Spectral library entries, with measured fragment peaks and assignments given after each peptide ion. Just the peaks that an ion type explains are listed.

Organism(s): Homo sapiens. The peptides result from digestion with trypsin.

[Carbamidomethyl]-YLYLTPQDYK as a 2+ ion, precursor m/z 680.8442
306.179 1000 (a2)
1027.505 818 (y8)
650.313 815 (y5)
751.358 447 (y6)
497.238 385 (b3)
334.175 280 (b2)
864.443 233 (y7)
1140.588 193 (y9)
341.143 146 (PQD internal)
504.204 133 (PQDY internal)
442.194 81 (TPQD internal)
535.248 72 (y4-H2O)
277.152 68 (LY internal)
310.174 51 (y2)
Estimated confidence: fairly confident, 90%